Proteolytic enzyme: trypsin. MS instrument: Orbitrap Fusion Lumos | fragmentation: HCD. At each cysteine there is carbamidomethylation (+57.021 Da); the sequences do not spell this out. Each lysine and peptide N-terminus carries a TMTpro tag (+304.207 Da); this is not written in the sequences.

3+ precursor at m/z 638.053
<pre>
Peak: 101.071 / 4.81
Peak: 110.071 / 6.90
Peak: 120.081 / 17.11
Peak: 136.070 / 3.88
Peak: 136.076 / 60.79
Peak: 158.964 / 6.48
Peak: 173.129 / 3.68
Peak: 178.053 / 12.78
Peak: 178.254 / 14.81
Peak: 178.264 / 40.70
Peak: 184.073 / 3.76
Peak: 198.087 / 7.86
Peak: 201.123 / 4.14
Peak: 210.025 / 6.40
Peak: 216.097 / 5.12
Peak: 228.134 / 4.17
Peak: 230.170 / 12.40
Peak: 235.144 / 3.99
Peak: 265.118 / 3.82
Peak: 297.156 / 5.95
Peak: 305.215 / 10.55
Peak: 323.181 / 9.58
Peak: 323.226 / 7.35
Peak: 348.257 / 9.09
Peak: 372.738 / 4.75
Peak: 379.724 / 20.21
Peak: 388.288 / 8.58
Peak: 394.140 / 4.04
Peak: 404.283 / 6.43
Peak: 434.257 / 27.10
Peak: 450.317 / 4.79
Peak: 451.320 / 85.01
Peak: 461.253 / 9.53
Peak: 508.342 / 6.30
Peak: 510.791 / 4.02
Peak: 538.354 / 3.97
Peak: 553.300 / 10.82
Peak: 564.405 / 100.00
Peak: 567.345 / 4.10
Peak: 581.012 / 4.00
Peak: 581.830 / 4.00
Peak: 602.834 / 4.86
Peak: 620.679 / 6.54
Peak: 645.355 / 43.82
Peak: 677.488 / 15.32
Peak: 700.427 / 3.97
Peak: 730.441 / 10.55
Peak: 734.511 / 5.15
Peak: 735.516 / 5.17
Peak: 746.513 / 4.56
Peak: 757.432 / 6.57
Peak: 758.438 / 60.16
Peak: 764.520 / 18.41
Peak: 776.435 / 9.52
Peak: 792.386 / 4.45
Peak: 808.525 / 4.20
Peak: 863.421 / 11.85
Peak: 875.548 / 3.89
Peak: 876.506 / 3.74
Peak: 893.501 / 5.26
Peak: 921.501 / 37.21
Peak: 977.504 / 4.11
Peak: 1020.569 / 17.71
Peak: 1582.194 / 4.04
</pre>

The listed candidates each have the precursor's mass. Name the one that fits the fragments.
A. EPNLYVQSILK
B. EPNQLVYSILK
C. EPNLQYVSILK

Answer: A
Matched ions (b and y): 9 for A, 6 for B and 7 for C.

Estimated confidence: near certain
Matched peaks:
| m/z | ion |
|---|---|
| 564.41 | y_2 |
| 451.32 | y_1 |
| 136.08 | Y immonium |
| 758.44 | b_4 |
| 645.36 | b_3 |
| 921.50 | b_5 |
| 434.26 | b_1 |
| 764.52 | y_4 |
| 1020.57 | b_6 |
| 677.49 | y_3 |
| 730.44 | a_4 |
| 305.22 | whole tag |
| 198.09 | int QS-H2O |
| 893.50 | a_5 |
| 216.10 | int QS |
| 101.07 | Q immonium |
| 746.51 | y_4-H2O |
| 228.13 | int NL |
| 201.12 | int SI |
| 875.55 | y_5-NH3 |
| 173.13 | int SI-CO |